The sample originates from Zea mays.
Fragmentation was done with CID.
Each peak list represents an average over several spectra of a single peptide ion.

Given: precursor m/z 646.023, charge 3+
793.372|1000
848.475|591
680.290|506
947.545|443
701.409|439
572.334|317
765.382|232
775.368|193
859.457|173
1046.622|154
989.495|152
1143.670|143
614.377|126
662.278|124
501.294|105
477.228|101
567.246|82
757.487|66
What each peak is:
y4 501.294
y5 614.377
y6 701.409
y7 848.475
y8 947.545
y9 1046.622
y10 1143.670
y10²⁺ 572.334
b7 680.290
b8 793.372
b10 989.495
b7-H2O 662.278
b8-H2O 775.368
a8 765.382
int. FSLE 477.228
Sequence: EHGIEGGIPVVFSLEKPK, probability 90%
Calculated mass: 1935.0466 Da; Matched intensity: 94%; Stretches of unproven order: E1-G7, E15-K18